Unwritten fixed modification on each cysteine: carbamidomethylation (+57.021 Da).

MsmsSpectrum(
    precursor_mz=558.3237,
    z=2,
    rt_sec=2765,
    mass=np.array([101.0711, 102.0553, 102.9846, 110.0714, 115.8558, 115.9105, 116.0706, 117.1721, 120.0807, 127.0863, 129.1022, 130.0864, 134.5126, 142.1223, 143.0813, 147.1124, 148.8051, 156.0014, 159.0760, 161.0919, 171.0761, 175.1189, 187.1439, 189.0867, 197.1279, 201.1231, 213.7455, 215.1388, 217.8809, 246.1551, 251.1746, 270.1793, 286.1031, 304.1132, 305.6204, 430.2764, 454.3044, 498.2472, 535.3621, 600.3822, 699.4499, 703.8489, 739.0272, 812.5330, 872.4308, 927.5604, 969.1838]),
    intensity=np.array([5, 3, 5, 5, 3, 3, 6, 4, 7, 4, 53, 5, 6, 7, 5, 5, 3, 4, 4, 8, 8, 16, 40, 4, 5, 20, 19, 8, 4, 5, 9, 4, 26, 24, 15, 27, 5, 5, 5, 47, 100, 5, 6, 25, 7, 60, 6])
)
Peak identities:
161.0919: a2
171.0761: b2-H2O
175.1189: y1
189.0867: b2
246.1551: y2
270.1793: internal VK[+42.0106]
286.1031: b3-H2O
304.1132: b3
430.2764: y4
454.3044: internal IVK[+42.0106]A
600.3822: y5
699.4499: y6
812.5330: y7
927.5604: y8
Assignment: STDIVK[+42.0106]AIAR (99%)
Mods: acetylation on K6
Calculated mass: 1114.6346 Da
Mass error: -1.6 ppm
Matched intensity: 55%
Bond coverage: 7 of 9
Source protein: NADH dehydrogenase [ubiquinone] flavoprotein 1, mitochondrial (Ndufv1, Q91YT0)
Protein's organism: Mus musculus
Order taken from the database: S1-T2, A7-I8

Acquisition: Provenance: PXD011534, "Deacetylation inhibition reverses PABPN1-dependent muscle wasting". In terms of species, the sample is from Mus musculus. The study asks how reduced PABPN1 levels cause muscle wasting by comparing proteome and acetylome of mouse muscles expressing shRNA against PABPN1 with control muscles. Acetylated peptides were enriched with anti-acetyl-lysine beads and analysed alongside total proteomes. Sample conditions: genotype: PABPN1 knockdown (shRNA); extract: acetyl-lysine peptide enrichment. The proteins had been digested by trypsin. Acquired on Q Exactive.